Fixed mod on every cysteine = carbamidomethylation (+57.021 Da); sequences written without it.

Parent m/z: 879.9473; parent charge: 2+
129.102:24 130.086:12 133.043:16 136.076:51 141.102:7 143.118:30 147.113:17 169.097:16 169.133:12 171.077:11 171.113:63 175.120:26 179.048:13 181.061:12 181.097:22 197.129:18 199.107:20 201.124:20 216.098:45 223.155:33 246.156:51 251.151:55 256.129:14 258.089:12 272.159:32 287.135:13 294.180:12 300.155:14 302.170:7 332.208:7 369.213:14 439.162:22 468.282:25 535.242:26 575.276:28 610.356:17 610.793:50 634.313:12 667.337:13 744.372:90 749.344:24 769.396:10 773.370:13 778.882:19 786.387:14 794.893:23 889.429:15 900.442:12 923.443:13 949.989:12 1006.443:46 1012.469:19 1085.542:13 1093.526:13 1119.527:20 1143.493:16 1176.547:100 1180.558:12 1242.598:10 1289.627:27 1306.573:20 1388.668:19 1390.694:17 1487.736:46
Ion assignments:
175.120,y_1 +R
246.156,y_2 +A
535.242,y_5 +SSD
634.313,y_6 +V
749.344,y_7 +D
1006.443,y_9 +QE
1119.527,y_10 +L
1176.547,y_11 +G
1289.627,y_12 +L
1390.694,y_13 +T
1487.736,y_14 +P
744.372,y_14^2+
794.893,y_15^2+ +T
171.113,b_2 +AV
272.159,b_3 +T
369.213,b_4 +P
786.387,y_15-NH3^2+
143.118,a_2
181.097,int TP-H2O
199.107,int TP
201.124,int VT
300.155,int TPT
610.356,int PTLGLQ
Leading candidate: AVTPTLGLQEDVSSDAR
Confidence: 99%
Modified residues: none
Chemical formula: C73H123N21O29
Mass error: +0.3 ppm
Intensity explained: 50%
Source protein: Uncharacterized protein (GL50803_0016222, A8B4F4)
Protein positions: 58-74
Organism: Giardia intestinalis
Precursor neutral mass: 1757.880 Da

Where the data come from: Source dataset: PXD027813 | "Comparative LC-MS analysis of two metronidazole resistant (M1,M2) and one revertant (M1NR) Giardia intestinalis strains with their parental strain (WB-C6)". The sample was prepared from Giardia lamblia ATCC 50803. Trophozoites grown to 80% confluence in TYI-S-33, PBS-washed pellets lysed in octyl glucopyranoside/6 M urea, reduced, alkylated, on-filter trypsin digest; label-free 150 min C18 reversed-phase gradient on Q Exactive Plus Orbitrap. Conditions of this sample: material: trophozoite cells; medium: TYI-S-33; strain: WB-C6; genotype: parental, metronidazole sensitive. The proteins underwent trypsin digestion. Spectra were acquired by HCD fragmentation; the instrument was Q Exactive Plus.